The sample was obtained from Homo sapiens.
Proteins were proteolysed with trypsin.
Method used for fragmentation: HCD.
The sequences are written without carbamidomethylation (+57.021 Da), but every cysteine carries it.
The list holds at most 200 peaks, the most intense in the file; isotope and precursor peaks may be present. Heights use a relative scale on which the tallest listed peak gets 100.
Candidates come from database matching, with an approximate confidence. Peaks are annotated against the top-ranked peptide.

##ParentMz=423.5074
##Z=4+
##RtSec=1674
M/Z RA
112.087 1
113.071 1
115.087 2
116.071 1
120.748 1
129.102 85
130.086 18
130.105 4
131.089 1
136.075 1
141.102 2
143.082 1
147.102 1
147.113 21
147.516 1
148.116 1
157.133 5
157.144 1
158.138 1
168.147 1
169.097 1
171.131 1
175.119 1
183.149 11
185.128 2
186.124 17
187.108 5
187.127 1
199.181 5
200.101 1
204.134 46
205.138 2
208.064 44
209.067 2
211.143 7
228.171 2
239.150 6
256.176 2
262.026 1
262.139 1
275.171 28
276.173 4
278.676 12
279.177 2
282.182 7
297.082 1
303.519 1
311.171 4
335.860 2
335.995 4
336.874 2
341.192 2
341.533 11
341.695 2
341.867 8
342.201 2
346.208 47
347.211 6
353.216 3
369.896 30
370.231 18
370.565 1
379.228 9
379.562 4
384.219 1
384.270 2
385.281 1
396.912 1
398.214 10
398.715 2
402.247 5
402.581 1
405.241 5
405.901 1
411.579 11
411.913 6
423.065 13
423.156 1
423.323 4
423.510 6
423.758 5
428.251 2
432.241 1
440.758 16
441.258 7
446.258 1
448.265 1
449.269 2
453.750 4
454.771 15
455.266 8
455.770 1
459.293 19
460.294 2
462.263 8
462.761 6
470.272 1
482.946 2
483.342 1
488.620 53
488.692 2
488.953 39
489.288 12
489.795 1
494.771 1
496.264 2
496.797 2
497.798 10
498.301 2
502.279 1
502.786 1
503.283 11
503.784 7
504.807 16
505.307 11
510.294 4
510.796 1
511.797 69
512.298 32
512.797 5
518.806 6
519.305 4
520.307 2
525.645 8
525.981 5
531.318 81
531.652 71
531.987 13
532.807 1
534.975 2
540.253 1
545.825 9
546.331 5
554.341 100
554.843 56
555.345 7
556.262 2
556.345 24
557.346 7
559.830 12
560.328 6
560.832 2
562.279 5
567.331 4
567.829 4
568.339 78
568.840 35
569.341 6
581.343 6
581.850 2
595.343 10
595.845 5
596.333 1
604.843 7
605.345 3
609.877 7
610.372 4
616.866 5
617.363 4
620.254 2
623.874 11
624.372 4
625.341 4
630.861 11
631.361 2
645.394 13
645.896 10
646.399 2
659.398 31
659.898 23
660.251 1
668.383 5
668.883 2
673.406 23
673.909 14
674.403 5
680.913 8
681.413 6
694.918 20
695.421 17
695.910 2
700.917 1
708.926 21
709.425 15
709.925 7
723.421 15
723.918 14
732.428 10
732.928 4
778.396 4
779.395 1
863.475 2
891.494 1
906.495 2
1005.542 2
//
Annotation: 147.113 y1 | 204.134 y2 | 275.171 y3 | 346.208 y4 | 459.293 y5 | 556.345 y6 | 278.676 y6++ | 604.843 y12++ | 732.428 y14++ | 488.620 y14+++ | 531.318 y15+++ | 228.171 b2 | 483.342 b4 | 454.771 b8++ | 303.519 b8+++ | 511.797 b9++ | 341.533 b9+++ | 568.339 b10++ | 379.228 b10+++ | 616.866 b11++ | 411.579 b11+++ | 673.406 b12++ | 449.269 b12+++ | 708.926 b13++ | 129.102 y1-H2O | 130.086 y1-NH3 | 186.124 y2-H2O | 187.108 y2-NH3 | 596.333 y12-NH3++ | 723.421 y14-H2O++ | 211.143 b2-NH3 | 446.258 b8-NH3++ | 503.283 b9-NH3++ | 559.830 b10-NH3++ | 423.510 parent++++ | 115.087 int(AA-CO) | 143.082 int(AA) | 157.133 int(LA-CO) | 185.128 int(LA) | 200.101 int(AAG) | 256.176 int(VR) | 282.182 int(PLA) | 353.216 int(PLAA) | 384.270 int(KVR) | 540.253 int(PGRDN) | 112.087 R-NH3 immonium | 130.105 y1-H2O iso1 | 131.089 y1-NH3 iso1 | 148.116 y1 iso1 | 158.138 int(LA-CO) iso1 | 187.127 y2-H2O iso1 | 205.138 y2 iso1 | 276.173 y3 iso1 | 279.177 y6++ iso1 | 341.867 b9+++ iso1 | 342.201 b9+++ iso2 | 347.211 y4 iso1 | 379.562 b10+++ iso1 | 411.913 b11+++ iso1 | 423.758 parent++++ iso1 | 460.294 y5 iso1 | 488.953 y14+++ iso1 | 489.288 y14+++ iso2 | 503.784 b9-NH3++ iso1 | 512.298 b9++ iso1 | 512.797 b9++ iso2 | 531.652 y15+++ iso1 | 531.987 y15+++ iso2 | 557.346 y6 iso1 | 560.328 b10-NH3++ iso1 | 560.832 b10-NH3++ iso2 | 568.840 b10++ iso1 | 569.341 b10++ iso2 | 605.345 y12++ iso1 | 617.363 b11++ iso1 | 673.909 b12++ iso1 | 709.425 b13++ iso1 | 709.925 b13++ iso2 | 723.918 y14-H2O++ iso1 | 732.928 y14++ iso1
Proposed sequence: VKVRPGRDNIPLAAGK (firm)
Modified residues: none | Formula: C74H131N25O20 | Precursor error: +0.2 ppm | Cleavages seen: 11 of 15 | From protein: Phosphatidylinositol polyphosphate 5-phosphatase type IV (INPP5E, Q9NRR6) | Organism: Homo sapiens | Observed mass: 1690.000 Da | Order not fixed by the main ion series: V3-R4, P5-D8